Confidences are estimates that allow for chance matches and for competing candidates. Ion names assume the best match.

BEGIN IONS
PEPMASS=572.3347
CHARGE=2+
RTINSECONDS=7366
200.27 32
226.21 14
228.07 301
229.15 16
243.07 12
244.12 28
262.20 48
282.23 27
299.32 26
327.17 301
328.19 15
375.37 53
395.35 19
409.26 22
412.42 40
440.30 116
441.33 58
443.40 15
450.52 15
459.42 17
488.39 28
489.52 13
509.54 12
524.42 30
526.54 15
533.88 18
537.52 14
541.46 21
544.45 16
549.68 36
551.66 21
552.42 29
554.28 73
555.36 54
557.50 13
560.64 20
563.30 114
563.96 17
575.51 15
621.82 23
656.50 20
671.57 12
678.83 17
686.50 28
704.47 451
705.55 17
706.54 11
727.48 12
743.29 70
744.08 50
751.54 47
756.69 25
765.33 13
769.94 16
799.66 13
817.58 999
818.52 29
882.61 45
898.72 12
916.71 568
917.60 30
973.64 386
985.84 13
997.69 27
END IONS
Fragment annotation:
  262.20 y2 +DK
  375.37 y3 +L
  488.39 y4 +L
  704.47 y6 +ES
  817.58 y7 +I
  916.71 y8 +V
  973.64 y9 +G
  228.07 b2 +[Carbamidomethyl]-IG
  327.17 b3 +V
  440.30 b4 +I
  656.50 b6 +ES
  882.61 b8 +LL
  997.69 b9 +D
  244.12 y2-H2O
  686.50 y6-H2O
  751.54 b7-H2O
  200.27 a2
  299.32 a3
  412.42 a4
  541.46 a5
  563.30 parent-H2O++
  705.55 y6 isotope
  818.52 y7 isotope
  917.60 y8 isotope
ID: [Carbamidomethyl]-IGVIESLLDK [0.70]
Neutral mass: 1142.655 Da

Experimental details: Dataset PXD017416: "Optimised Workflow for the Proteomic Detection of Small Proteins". Taxonomy: Bacillus subtilis subsp. subtilis str. 168. Cells sonicated; optional small-protein enrichment on 8.5 nm pore styrene-divinylbenzene resin; TCEP/iodoacetamide; digestion with trypsin, Lys-C or Arg-C (RapiGest in main experiment); C18 tips; nanoLC C18 20 cm; top20 CID on Orbitrap Elite or top10 HCD on Q Exactive. The sample: strain: 168 trp+; material: cells; extract: trypsin digest; method: LTQ Orbitrap Elite, CID. Proteins were subjected to digestion with trypsin. The spectra were recorded with CID fragmentation. Fragment masses are of low resolution, good to about 0.5 m/z.